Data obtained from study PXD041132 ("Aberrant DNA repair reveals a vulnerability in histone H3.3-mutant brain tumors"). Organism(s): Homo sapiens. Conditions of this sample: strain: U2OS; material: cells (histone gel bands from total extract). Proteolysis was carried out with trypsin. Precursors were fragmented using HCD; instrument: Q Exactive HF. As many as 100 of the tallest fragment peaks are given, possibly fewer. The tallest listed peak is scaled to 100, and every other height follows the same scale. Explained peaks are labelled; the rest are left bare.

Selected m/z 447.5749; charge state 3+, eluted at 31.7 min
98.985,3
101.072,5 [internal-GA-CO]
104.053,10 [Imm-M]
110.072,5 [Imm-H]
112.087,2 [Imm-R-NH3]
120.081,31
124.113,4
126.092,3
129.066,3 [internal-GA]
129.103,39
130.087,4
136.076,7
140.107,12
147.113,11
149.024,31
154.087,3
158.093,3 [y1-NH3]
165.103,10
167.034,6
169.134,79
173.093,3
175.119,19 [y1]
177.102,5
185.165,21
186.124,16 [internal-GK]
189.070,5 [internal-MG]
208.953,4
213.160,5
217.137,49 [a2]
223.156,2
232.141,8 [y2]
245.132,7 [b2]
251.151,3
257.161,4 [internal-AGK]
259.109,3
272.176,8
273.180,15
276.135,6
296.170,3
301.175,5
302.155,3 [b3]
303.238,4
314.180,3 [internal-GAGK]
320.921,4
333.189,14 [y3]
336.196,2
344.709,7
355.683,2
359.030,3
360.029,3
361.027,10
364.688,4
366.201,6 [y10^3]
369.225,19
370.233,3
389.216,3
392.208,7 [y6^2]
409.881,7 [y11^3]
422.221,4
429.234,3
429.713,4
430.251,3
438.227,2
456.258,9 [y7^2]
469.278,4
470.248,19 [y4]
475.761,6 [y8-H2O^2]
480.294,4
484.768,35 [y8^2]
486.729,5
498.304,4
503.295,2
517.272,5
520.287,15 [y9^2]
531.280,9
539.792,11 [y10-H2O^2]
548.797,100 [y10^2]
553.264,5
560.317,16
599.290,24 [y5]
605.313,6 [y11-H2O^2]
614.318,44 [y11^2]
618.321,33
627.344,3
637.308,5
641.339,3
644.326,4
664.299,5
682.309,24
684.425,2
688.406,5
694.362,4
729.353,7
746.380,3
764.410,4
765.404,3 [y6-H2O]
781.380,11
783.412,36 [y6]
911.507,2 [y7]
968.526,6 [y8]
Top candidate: LMGAGKK(prop)EHTGR
Reliability: fairly high
Mods: propionylation on K7 | Calculated mass: 1339.7031 Da | Precursor mass error: -0.1 ppm | Intensity explained: 46% | Bond coverage: 11 of 11 | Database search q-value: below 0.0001 | Species: Homo sapiens | Precursor neutral mass: 1339.703 Da | Order not shown by the fragments: none